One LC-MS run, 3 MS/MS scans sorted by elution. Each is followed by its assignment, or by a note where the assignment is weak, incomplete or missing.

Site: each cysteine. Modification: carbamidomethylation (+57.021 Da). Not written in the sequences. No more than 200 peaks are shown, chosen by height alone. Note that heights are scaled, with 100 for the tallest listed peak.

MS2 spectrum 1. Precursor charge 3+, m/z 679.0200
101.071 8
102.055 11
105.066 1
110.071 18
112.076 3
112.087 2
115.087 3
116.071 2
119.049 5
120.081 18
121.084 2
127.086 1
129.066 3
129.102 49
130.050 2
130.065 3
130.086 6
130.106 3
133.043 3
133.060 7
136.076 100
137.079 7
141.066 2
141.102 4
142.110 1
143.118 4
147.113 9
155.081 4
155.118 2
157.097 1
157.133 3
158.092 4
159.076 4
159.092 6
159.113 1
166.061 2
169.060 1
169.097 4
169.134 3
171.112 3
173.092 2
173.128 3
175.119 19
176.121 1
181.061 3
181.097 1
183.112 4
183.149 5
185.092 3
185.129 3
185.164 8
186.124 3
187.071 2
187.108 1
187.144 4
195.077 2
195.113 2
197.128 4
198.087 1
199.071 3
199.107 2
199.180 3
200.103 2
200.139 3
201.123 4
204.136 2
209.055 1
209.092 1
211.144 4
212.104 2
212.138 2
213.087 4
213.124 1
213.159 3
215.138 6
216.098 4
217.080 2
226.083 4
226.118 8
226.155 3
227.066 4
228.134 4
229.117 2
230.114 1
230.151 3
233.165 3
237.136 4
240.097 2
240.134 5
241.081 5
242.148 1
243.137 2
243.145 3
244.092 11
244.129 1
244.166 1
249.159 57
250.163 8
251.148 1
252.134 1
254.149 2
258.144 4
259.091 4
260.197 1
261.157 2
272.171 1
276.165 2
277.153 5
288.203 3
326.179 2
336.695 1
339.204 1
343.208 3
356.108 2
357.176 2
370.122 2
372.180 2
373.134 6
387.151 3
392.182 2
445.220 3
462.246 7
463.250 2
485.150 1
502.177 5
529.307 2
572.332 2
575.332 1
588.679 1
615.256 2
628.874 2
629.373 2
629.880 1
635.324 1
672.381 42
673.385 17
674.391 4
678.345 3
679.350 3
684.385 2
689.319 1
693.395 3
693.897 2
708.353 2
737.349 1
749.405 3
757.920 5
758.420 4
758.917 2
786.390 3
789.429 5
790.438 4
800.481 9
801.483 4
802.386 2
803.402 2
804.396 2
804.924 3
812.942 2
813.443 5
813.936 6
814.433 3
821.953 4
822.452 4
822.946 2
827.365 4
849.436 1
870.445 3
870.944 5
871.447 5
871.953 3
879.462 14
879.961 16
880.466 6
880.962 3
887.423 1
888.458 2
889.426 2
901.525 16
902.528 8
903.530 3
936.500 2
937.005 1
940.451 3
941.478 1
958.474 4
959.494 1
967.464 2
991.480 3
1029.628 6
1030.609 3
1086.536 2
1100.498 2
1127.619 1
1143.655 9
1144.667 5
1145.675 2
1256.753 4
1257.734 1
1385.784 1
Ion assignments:
| m/z | ion |
|---|---|
| 175.119 | y1+ +R |
| 276.165 | y2+ +T |
| 462.246 | y3+ +W |
| 575.332 | y4+ +I |
| 672.381 | y5+ +P |
| 336.695 | y5++ |
| 800.481 | y6+ +K |
| 901.525 | y7+ +T |
| 1029.628 | y8+ +K |
| 1143.655 | y9+ +N |
| 572.332 | y9++ |
| 1256.753 | y10+ +L |
| 628.874 | y10++ |
| 1385.784 | y11+ +E |
| 693.395 | y11++ |
| 757.920 | y12++ +E |
| 821.953 | y13++ +Q |
| 879.462 | y14++ +D |
| 277.153 | b2+ +YI |
| 392.182 | b3+ +D |
| 158.092 | y1-NH3+ |
| 445.220 | y3-NH3+ |
| 684.385 | y11-H2O++ |
| 749.405 | y12-NH3++ |
| 812.942 | y13-H2O++ |
| 813.443 | y13-NH3++ |
| 870.445 | y14-H2O++ |
| 870.944 | b14-H2O++ |
| 249.159 | a2+ |
| 183.149 | internal-PI-CO |
| 200.139 | internal-LN-CO |
| 201.123 | internal-ID-CO |
| 211.144 | internal-PI |
| 212.138 | internal-KT-H2O |
| 216.098 | internal-DQ-CO |
| 226.155 | internal-KP |
| 228.134 | internal-LN |
| 229.117 | internal-ID |
| 230.151 | internal-KT |
| 241.081 | internal-EE-H2O |
| 243.145 | internal-NK |
| 244.092 | internal-DQ |
| 259.091 | internal-EE |
| 357.176 | internal-IDQ |
| 373.134 | internal-DQE |
| 387.151 | internal-QEE |
| 502.177 | internal-DQEE |
| 101.071 | immonium Q |
| 102.055 | immonium E |
| 112.087 | immonium R-NH3 |
| 136.076 | immonium Y |
| 159.092 | immonium W |
| 137.079 | immonium Y 13C |
| 176.121 | y1+ 13C |
| 250.163 | a2+ 13C |
| 463.250 | y3+ 13C |
| 629.373 | y10++ 13C |
| 629.880 | y10++ 13C2 |
| 673.385 | y5+ 13C |
| 674.391 | y5+ 13C2 |
| 693.897 | y11++ 13C |
| 758.420 | y12++ 13C |
| 758.917 | y12++ 13C2 |
| 801.483 | y6+ 13C |
| 822.452 | y13++ 13C |
| 871.447 | b14-H2O++ 13C |
| 871.953 | b14-H2O++ 13C2 |
| 879.961 | y14++ 13C |
| 880.466 | y14++ 13C2 |
| 880.962 | y14++ 13C3 |
| 902.528 | y7+ 13C |
| 903.530 | y7+ 13C2 |
| 1144.667 | y9+ 13C |
| 1145.675 | y9+ 13C2 |
Potential peptides:
- YIDQEELNKTKPIWTR selected as M+1 (more likely than not)
- YIDQ[Deamidated]EELNKTKPIWTR (less likely)
The extra dalton could be deamidation or an isotope peak.
Precursor neutral mass: 2034.038 Da (M+1 peak)

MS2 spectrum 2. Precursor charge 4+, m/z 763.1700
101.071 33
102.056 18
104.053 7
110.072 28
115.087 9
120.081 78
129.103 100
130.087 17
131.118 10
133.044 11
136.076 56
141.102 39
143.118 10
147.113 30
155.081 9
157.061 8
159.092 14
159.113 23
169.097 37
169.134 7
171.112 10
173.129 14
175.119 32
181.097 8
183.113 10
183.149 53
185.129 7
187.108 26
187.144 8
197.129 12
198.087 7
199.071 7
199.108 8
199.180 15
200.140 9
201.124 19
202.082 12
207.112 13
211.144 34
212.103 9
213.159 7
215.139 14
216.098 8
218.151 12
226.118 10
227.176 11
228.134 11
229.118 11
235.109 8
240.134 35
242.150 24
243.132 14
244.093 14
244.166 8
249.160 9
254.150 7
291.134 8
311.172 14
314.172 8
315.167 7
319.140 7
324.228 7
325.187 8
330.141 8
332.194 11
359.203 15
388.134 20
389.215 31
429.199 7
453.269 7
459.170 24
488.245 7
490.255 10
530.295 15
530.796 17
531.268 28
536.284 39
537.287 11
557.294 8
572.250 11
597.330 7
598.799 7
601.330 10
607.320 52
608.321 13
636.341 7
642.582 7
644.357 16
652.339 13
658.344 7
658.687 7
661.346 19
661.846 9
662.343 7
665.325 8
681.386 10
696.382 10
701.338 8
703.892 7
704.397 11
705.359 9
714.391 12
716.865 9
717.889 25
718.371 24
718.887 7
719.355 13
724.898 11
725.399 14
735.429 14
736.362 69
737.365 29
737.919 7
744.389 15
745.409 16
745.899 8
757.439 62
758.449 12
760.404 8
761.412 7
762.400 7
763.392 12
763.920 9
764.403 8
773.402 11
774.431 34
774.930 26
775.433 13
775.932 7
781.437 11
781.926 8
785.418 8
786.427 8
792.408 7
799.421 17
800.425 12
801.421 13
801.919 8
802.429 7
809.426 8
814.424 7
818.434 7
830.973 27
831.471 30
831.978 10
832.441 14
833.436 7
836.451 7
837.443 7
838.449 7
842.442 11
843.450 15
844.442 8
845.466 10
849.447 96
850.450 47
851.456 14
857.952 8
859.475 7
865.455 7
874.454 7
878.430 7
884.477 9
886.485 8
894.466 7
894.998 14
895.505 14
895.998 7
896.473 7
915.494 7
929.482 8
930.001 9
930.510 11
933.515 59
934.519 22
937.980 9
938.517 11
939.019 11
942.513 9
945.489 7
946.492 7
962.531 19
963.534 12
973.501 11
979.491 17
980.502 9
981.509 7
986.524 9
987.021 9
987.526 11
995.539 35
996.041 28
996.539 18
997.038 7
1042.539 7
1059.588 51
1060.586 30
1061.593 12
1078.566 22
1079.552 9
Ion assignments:
| m/z | ion |
|---|---|
| 147.113 | y1+ +K |
| 218.151 | y2+ +A |
| 332.194 | y3+ +N |
| 389.215 | y4+ +G |
| 536.284 | y5+ +F |
| 607.320 | y6+ +A |
| 736.362 | y7+ +E |
| 849.447 | y8+ +L |
| 962.531 | y9+ +L |
| 1059.588 | y10+ +P |
| 530.295 | y10++ |
| 187.108 | b2+ +VS |
| 842.442 | b9+ |
| 979.491 | b10+ +H |
| 490.255 | b10++ |
| 1078.566 | b11+ +V |
| 661.346 | b13++ +KD |
| 717.889 | b14++ +I |
| 774.431 | b15++ +I |
| 830.973 | b16++ +L |
| 894.998 | b17++ +Q |
| 938.517 | b18++ +S |
| 995.539 | b19++ +N |
| 696.382 | b20+++ +P |
| 129.103 | y1-H2O+ |
| 130.087 | y1-NH3+ |
| 200.140 | y2-H2O+ |
| 201.124 | y2-NH3+ |
| 315.167 | y3-NH3+ |
| 169.097 | b2-H2O+ |
| 226.118 | b3-H2O+ |
| 531.268 | b11-NH3++ |
| 652.339 | b13-H2O++ |
| 886.485 | b17-NH3++ |
| 930.001 | b18-NH3++ |
| 159.113 | a2+ |
| 183.149 | internal-PL-CO |
| 198.087 | internal-QS-H2O |
| 199.180 | internal-II-CO |
| 202.082 | internal-SN |
| 211.144 | internal-PL |
| 212.103 | internal-NP |
| 215.139 | internal-LE-CO |
| 216.098 | internal-QS |
| 227.176 | internal-II |
| 228.134 | internal-VQ |
| 229.118 | internal-DI |
| 242.150 | internal-LQ |
| 243.132 | internal-LE |
| 244.093 | internal-GGE |
| 314.172 | internal-LEA |
| 319.140 | internal-FGN |
| 324.228 | internal-PLL |
| 325.187 | internal-NPL |
| 330.141 | internal-QSN |
| 453.269 | internal-PLLE |
| 101.071 | immonium Q |
| 102.056 | immonium E |
| 110.072 | immonium H |
| 120.081 | immonium F |
| 530.796 | y10++ 13C |
| 537.287 | y5+ 13C |
| 608.321 | y6+ 13C |
| 661.846 | b13++ 13C |
| 662.343 | b13++ 13C2 |
| 737.365 | y7+ 13C |
| 774.930 | b15++ 13C |
| 775.433 | b15++ 13C2 |
| 775.932 | b15++ 13C3 |
| 831.471 | b16++ 13C |
| 831.978 | b16++ 13C2 |
| 843.450 | b9+ 13C |
| 850.450 | y8+ 13C |
| 851.456 | y8+ 13C2 |
| 895.505 | b17++ 13C |
| 930.510 | b18-NH3++ 13C |
| 939.019 | b18++ 13C |
| 963.534 | y9+ 13C |
| 980.502 | b10+ 13C |
| 981.509 | b10+ 13C2 |
| 996.041 | b19++ 13C |
| 996.539 | b19++ 13C2 |
| 997.038 | b19++ 13C3 |
| 1060.586 | y10+ 13C |
| 1061.593 | y10+ 13C2 |
Potential peptides:
- VSGGGEKVQHVKDIILQSNPLLEAFGNAK selected as M+1 (highly likely)
Protein match: Unconventional myosin-If (MYO1F, O00160) | Precursor neutral mass: 3048.651 Da (M+1 peak) | Order not shown by the fragments: V1-S2, G3-Q9, K12-D13

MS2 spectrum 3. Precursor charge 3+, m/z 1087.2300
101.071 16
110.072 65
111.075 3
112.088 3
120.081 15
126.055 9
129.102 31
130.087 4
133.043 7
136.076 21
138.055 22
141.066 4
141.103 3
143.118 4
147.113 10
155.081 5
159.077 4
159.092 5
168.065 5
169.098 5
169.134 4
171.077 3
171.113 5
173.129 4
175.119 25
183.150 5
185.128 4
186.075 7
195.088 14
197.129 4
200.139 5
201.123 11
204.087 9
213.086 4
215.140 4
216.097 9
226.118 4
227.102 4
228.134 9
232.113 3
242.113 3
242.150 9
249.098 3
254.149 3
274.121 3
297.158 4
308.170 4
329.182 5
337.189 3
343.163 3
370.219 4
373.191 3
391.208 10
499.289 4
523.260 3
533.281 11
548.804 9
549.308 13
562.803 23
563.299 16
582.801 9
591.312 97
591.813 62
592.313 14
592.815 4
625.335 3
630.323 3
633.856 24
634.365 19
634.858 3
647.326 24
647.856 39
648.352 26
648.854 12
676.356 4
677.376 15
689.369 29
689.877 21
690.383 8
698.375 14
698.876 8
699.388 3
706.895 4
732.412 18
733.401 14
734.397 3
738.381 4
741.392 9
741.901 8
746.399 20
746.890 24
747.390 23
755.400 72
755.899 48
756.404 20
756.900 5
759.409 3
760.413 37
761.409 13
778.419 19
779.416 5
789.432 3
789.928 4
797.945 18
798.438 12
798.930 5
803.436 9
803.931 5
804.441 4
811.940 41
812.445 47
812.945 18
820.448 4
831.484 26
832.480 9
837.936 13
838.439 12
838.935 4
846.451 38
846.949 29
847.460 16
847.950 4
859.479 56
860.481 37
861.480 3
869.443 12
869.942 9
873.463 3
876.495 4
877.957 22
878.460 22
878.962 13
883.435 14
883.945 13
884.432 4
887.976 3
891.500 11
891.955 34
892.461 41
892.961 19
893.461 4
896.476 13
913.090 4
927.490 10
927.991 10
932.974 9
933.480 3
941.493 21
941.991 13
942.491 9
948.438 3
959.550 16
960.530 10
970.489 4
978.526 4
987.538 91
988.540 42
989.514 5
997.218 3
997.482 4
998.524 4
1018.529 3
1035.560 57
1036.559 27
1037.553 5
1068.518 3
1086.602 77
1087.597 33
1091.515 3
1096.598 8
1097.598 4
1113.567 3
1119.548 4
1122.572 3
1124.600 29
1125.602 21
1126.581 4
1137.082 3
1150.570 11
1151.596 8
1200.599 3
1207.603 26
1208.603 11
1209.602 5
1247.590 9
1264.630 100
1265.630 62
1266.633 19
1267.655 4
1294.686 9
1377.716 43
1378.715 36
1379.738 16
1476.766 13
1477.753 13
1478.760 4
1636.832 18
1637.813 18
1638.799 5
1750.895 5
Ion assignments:
| m/z | ion |
|---|---|
| 175.119 | y1+ +R |
| 549.308 | y4+ +NIF |
| 677.376 | y6+ +GA |
| 778.419 | y7+ +T |
| 891.500 | y8+ +L |
| 978.526 | y9+ +S |
| 1035.560 | y10+ +G |
| 1150.570 | y11+ +D |
| 1207.603 | y12+ +G |
| 1264.630 | y13+ +G |
| 1377.716 | y14+ +I |
| 689.369 | y14++ |
| 1476.766 | y15+ +V |
| 1636.832 | y16+ +C |
| 1200.599 | y23++ |
| 370.219 | b4+ |
| 533.281 | b5+ +Y |
| 647.326 | b6+ +N |
| 760.413 | b7+ +L |
| 859.479 | b8+ +V |
| 987.538 | b9+ +Q |
| 1124.600 | b10+ +H |
| 562.803 | b10++ |
| 591.312 | b11++ +G |
| 1294.686 | b12+ +I |
| 647.856 | b12++ |
| 698.375 | b13++ +T |
| 755.400 | b14++ +N |
| 811.940 | b15++ +L |
| 891.955 | b16++ +C |
| 941.493 | b17++ +V |
| 960.530 | y9-H2O+ |
| 1018.529 | y10-NH3+ |
| 1247.590 | y13-NH3+ |
| 582.801 | b11-NH3++ |
| 746.399 | b14-H2O++ |
| 746.890 | b14-NH3++ |
| 803.436 | b15-NH3++ |
| 883.435 | b16-NH3++ |
| 932.974 | b17-NH3++ |
| 989.514 | b18-NH3++ |
| 732.412 | a7+ |
| 831.484 | a8+ |
| 1096.598 | a10+ |
| 141.066 | internal-TG-H2O |
| 143.118 | internal-GI-CO |
| 159.077 | internal-TG |
| 171.113 | internal-GI |
| 173.129 | internal-SL-CO |
| 195.088 | internal-HG |
| 197.129 | internal-IT-H2O |
| 200.139 | internal-NL-CO |
| 201.123 | internal-SL |
| 215.140 | internal-IT |
| 216.097 | internal-TN |
| 228.134 | internal-NL |
| 274.121 | internal-LC |
| 308.170 | internal-HGI |
| 329.182 | internal-ITN |
| 343.163 | internal-IGGD |
| 373.191 | internal-LCV |
| 101.071 | immonium Q |
| 110.072 | immonium H |
| 112.088 | immonium R-NH3 |
| 120.081 | immonium F |
| 133.043 | immonium C(cam) |
| 136.076 | immonium Y |
| 111.075 | immonium H 13C |
| 591.813 | b11++ 13C |
| 592.313 | b11++ 13C2 |
| 592.815 | b11++ 13C3 |
| 648.352 | b12++ 13C |
| 648.854 | b12++ 13C2 |
| 689.877 | y14++ 13C |
| 690.383 | y14++ 13C2 |
| 698.876 | b13++ 13C |
| 747.390 | b14-NH3++ 13C |
| 755.899 | b14++ 13C |
| 756.404 | b14++ 13C2 |
| 756.900 | b14++ 13C3 |
| 779.416 | y7+ 13C |
| 803.931 | b15-NH3++ 13C |
| 812.445 | b15++ 13C |
| 812.945 | b15++ 13C2 |
| 832.480 | a8+ 13C |
| 860.481 | b8+ 13C |
| 861.480 | b8+ 13C2 |
| 883.945 | b16-NH3++ 13C |
| 892.461 | b16++ 13C |
| 892.961 | b16++ 13C2 |
| 893.461 | b16++ 13C3 |
| 933.480 | b17-NH3++ 13C |
| 941.991 | b17++ 13C |
| 942.491 | b17++ 13C2 |
| 988.540 | b9+ 13C |
| 1036.559 | y10+ 13C |
| 1037.553 | y10+ 13C2 |
| 1097.598 | a10+ 13C |
| 1125.602 | b10+ 13C |
| 1208.603 | y12+ 13C |
| 1209.602 | y12+ 13C2 |
| 1265.630 | y13+ 13C |
| 1266.633 | y13+ 13C2 |
| 1378.715 | y14+ 13C |
Potential peptides:
- RAAAYNLVQHGITNLCVIGGDGSLTGANIFR selected as M+1 (highly likely)
Protein match: ATP-dependent 6-phosphofructokinase, liver type (PFKL, P17858) | Precursor neutral mass: 3258.668 Da (M+1 peak) | Order not shown by the fragments: R1-A4, G26-A27, N28-F30

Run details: The origin of the sample is Homo sapiens. The study maps proteome changes in primary human peripheral blood mononuclear cells after inflammatory stimulation and after additional treatment with the anti-inflammatory drug dexamethasone. This dataset holds only the cytoplasmic protein fractions of stimulated, dexamethasone-treated cells from three donors, each measured in several runs. The sample: material: peripheral blood mononuclear cells; treatment: inflammatory stimulation plus dexamethasone; extract: cytoplasmic proteins. The digest was prepared with trypsin. Which fragmentation method? HCD.